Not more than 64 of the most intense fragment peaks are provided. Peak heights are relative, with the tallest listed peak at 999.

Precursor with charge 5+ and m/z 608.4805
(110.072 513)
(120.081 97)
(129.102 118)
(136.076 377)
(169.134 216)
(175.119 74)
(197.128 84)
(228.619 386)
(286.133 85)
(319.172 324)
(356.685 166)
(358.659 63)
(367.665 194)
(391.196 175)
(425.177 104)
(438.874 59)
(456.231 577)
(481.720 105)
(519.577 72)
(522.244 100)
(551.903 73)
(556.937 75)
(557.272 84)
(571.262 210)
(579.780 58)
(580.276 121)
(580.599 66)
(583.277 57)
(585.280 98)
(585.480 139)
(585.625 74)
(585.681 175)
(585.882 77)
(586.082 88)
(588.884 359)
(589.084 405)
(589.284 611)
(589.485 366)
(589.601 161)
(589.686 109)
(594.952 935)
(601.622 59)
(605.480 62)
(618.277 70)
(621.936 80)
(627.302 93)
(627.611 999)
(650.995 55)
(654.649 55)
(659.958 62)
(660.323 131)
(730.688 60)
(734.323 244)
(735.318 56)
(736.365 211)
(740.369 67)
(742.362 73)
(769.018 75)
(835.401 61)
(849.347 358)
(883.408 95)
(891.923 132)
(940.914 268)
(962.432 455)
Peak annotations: 175.119 y1 | 319.172 y3 | 456.231 y4 | 228.619 y4++ | 571.262 y5 | 286.133 y5++ | 734.323 y6 | 367.665 y6++ | 849.347 y7 | 425.177 y7++ | 962.432 y8 | 481.720 y8++ | 579.780 y10++ | 356.685 b5++ | 551.903 b13+++ | 589.601 b14+++ | 940.914 b15++ | 627.611 b15+++ | 659.958 b16+++ | 769.018 b19+++ | 358.659 y6-H2O++ | 391.196 b6-H3PO4++ | 522.244 b8-H3PO4++ | 588.884 p-H3PO4^5 | 169.134 int(PV-CO) | 197.128 int(PV) | 110.072 Imm-H | 120.081 Imm-F | 136.076 Imm-Y | 589.084 p-H3PO4^5 isotope | 589.284 p-H3PO4^5 2nd isotope | 589.485 p-H3PO4^5 3rd isotope | 735.318 y6 isotope
ID: HFRRDS[Phospho]FDDRGPSLNPVLDYDHGSR
Match confidence: 0.85
Runners-up: HFRRDSFDDRGPS[Phospho]LNPVLDYDHGSR, probability 0.15
Localization is not certain.
Mods: phosphorylation on S6; Elemental formula: C127H189N42O44P; Calculated monoisotopic mass: 3037.3580 Da; Explained intensity: 70%; Bonds covered: 12 of 24; Protein: Matrin-3 (MATR3, P43243); Taxon: Homo sapiens; Neutral mass: 3037.366 Da

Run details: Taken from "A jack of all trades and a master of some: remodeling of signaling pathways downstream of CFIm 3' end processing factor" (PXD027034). In terms of species, the sample is from Homo sapiens. Experimental condition: material: cultured cells (cell line). The instrument used was Q Exactive HF.